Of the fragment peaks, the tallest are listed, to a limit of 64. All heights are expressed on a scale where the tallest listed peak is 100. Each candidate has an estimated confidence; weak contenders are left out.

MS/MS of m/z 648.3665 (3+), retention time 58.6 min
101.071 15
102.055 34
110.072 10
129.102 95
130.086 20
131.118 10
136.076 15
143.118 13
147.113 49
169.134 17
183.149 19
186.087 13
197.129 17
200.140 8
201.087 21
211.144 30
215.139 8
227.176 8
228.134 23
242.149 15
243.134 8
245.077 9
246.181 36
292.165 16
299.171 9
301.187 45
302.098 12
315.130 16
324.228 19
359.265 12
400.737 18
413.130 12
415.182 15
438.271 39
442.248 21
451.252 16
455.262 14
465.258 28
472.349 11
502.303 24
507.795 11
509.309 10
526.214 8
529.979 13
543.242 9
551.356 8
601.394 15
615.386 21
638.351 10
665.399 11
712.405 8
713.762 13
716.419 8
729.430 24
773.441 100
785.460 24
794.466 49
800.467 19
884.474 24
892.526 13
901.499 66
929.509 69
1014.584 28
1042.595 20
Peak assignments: 147.113 -> y1 +K; 246.181 -> y2 +V; 359.265 -> y3 +I; 472.349 -> y4 +L; 601.394 -> y5 +E; 716.419 -> y6 +D; 773.441 -> y7 +G; 901.499 -> y8 +Q; 451.252 -> y8 2+; 1014.584 -> y9 +I; 507.795 -> y9 2+; 292.165 -> b2 +KY; 502.303 -> b4 +PL; 615.386 -> b5 +L; 729.430 -> b6 +N; 800.467 -> b7 +A; 400.737 -> b7 2+; 929.509 -> b8 +E; 465.258 -> b8 2+; 1042.595 -> b9 +I; 129.102 -> y1-H2O; 130.086 -> y1-NH3; 884.474 -> y8-NH3; 442.248 -> y8-H2O 2+; 712.405 -> b6-NH3; 183.149 -> int PL-CO; 186.087 -> int NA; 200.140 -> int LN-CO; 201.087 -> int AE; 211.144 -> int PL; 215.139 -> int EI-CO; 227.176 -> int LL; 228.134 -> int LN; 242.149 -> int IQ; 243.134 -> int EI; 245.077 -> int DE; 299.171 -> int LNA; 302.098 -> int GDE; 315.130 -> int NAE; 324.228 -> int PLL; 415.182 -> int GDEL; 438.271 -> int PLLN; 509.309 -> int PLLNA; 638.351 -> int PLLNAE; 101.071 -> immonium Q; 102.055 -> immonium E; 136.076 -> immonium Y
Call: KYPLLNAEIQGDELIVK
Conf.: 99%
Other contenders: none in contention
Chemical formula: C89H147N21O27
Calculated monoisotopic mass: 1942.0775 Da
Precursor mass error: +0.1 ppm
Share of listed intensity explained: 80%
Bonds covered: 14 of 16
Taxon: Bacillus subtilis
Neutral mass: 1942.078 Da
Order not shown by the fragments: K1-Y2, P3-L4

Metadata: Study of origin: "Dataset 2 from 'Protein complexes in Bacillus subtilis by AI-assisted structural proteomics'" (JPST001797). Organism: Bacillus subtilis subsp. subtilis str. 168. In-cell DSSO crosslinking, lysis, insoluble debris fraction, tryptic digestion, SCX enrichment/fractionation then peptide SEC; LC-MS/MS on Q Exactive HF with Ultimate 3000 UHPLC. Recorded for this sample: strain: 168; material: cell debris (insoluble fraction); treatment: in-cell crosslinking with DSSO; fraction: SCX 7, SEC 7. Cleaved with trypsin. Acquisition was done on Q Exactive HF.